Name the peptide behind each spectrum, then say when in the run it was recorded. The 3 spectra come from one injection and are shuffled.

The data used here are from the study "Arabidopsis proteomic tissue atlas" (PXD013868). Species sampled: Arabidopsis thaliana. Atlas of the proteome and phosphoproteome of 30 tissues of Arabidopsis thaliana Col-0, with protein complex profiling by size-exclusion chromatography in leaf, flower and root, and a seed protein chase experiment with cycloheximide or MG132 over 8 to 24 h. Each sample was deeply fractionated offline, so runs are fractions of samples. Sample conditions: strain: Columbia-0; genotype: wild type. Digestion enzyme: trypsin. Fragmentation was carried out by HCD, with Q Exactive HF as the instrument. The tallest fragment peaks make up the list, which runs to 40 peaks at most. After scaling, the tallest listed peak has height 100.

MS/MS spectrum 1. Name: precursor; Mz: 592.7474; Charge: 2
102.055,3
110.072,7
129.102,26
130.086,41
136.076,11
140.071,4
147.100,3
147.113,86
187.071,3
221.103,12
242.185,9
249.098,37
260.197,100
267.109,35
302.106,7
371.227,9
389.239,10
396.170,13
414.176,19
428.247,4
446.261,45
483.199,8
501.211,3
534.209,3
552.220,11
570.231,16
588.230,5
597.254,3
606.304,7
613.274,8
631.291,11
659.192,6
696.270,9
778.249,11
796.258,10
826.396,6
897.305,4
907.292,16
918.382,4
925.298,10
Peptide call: EHFSSC[+47.9847]GEIK (fairly confident, 90%)
Explained peaks: 102.055 = a1 | 110.072 = imm H | 129.102 = y1-H2O | 130.086 = y1-NH3 | 147.113 = y1 | 187.071 = int. GE | 242.185 = y2-H2O | 249.098 = b2-H2O | 260.197 = y2 | 267.109 = b2 | 371.227 = y3-H2O | 389.239 = y3 | 396.170 = b3-H2O | 414.176 = b3 | 428.247 = y4-H2O | 446.261 = y4 | 483.199 = b4-H2O | 501.211 = b4 | 570.231 = b5-H2O | 597.254 = y5 | 778.249 = b7-H2O | 796.258 = b7 | 897.305 = a8 | 907.292 = b8-H2O | 918.382 = y8 | 925.298 = b8
Retention time: 33.8 min

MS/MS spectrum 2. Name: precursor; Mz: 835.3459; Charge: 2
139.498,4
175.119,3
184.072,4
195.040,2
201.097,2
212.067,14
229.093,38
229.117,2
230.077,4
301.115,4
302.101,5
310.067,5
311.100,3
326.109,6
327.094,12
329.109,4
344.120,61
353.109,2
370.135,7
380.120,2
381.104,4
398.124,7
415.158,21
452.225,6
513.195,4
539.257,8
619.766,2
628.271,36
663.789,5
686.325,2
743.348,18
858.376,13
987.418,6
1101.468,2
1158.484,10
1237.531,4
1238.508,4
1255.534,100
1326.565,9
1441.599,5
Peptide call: NNDAPGNEN[+0.9840]GFSGGYR (confident, 99%)
Explained peaks: 175.119 = y1 | 201.097 = a2 | 212.067 = b2-NH3 | 229.093 = b2 | 230.077 = int. ND | 301.115 = int. NDA | 302.101 = int. EN[+0.9840]G | 326.109 = b3-H2O | 327.094 = b3-NH3 | 344.120 = b3 | 415.158 = b4 | 452.225 = y4 | 513.195 = int. PGNEN[+0.9840] | 539.257 = y5 | 628.271 = y12++ | 663.789 = y13++ | 686.325 = y6 | 743.348 = y7 | 858.376 = y8 | 987.418 = y9 | 1101.468 = y10 | 1158.484 = y11 | 1237.531 = y12-H2O | 1238.508 = y12-NH3 | 1255.534 = y12 | 1326.565 = y13 | 1441.599 = y14
Retention time: 44.6 min

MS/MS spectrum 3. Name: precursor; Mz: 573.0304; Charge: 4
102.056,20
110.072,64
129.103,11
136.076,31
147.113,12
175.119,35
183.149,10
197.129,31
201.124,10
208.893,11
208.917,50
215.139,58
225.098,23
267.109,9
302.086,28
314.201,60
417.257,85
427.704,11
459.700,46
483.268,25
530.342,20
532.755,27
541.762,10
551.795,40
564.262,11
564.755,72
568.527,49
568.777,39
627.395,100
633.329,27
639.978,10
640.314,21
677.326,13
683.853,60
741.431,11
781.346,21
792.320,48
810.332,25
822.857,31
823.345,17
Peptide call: EIEHEN[+0.9840]GITYHSHNPINKR (fairly confident, 85%); or another sequence or form (doubtful, 15%)
Explained peaks: 102.056 = a1 | 110.072 = imm H | 136.076 = imm Y | 175.119 = y1 | 215.139 = a2 | 225.098 = int. HS | 267.109 = int. EH | 314.201 = y5++ | 417.257 = y3 | 483.268 = y8++ | 530.342 = y4 | 551.795 = y9++ | 568.527 = precursor-H2O++++ | 568.777 = precursor-NH3++++ | 627.395 = y5 | 633.329 = y10++ | 639.978 = y16+++ | 640.314 = y16+++ isotope | 683.853 = y11++ | 741.431 = y6 | 792.320 = b7-H2O | 810.332 = b7 | 822.857 = b14-H2O++ | 823.345 = b14-NH3++
Retention time: 33.8 min